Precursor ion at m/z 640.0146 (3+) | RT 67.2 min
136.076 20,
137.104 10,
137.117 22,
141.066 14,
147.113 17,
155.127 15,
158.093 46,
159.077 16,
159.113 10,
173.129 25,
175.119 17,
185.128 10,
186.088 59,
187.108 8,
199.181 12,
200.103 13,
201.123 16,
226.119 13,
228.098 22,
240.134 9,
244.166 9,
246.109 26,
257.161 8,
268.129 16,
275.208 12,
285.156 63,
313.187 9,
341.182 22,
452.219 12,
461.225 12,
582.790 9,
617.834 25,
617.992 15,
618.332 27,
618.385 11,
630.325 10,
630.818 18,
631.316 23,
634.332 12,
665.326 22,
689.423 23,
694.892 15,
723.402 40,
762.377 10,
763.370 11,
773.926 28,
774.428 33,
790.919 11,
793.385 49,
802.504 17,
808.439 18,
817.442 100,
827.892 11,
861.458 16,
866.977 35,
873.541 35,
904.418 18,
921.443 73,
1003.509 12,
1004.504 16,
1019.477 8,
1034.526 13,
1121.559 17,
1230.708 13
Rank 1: NAVSTGGTGSNVAIATLEKK
Probability: 99%
Lower-ranked matches: -
Mods: none
Error: +2.7 ppm
Bonds covered: 12 of 19
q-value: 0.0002
Protein: Autophagy-related 16, isoform F (Atg16, B7Z0R7)
Residues: 60-79
Observed mass: 1917.022 Da
Residues the ladder does not order: N1-A2, G7-T8, G9-V12, T16-E18
Ion assignments: 817.442 -> y17(2+); 285.156 -> b3; 186.088 -> b2; 158.093 -> a2; 723.402 -> y15(2+); 866.977 -> y18(2+); 873.541 -> y8; 774.428 -> y16(2+) M+1; 773.926 -> y16(2+); 246.109 -> internal STG; 689.423 -> y6; 228.098 -> internal STG-H2O; 808.439 -> y17-H2O(2+); 802.504 -> y7; 147.113 -> y1; 268.129 -> b3-NH3; 159.077 -> internal TG; 694.892 -> y14(2+); 141.066 -> internal TG-H2O; 1230.708 -> y12; 275.208 -> y2; 634.332 -> precursor-NH3(3+); 618.385 -> y5; 159.113 -> internal VS-CO; 185.128 -> internal AI; 187.108 -> internal VS; 257.161 -> a3

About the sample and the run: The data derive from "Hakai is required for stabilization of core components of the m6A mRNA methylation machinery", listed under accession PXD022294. Species of origin: Drosophila melanogaster. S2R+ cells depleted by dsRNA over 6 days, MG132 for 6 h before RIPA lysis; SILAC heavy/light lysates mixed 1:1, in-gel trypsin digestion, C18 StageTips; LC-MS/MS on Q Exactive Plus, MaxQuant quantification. Digest: trypsin. The spectra come from Q Exactive Plus, and fragmentation was by HCD.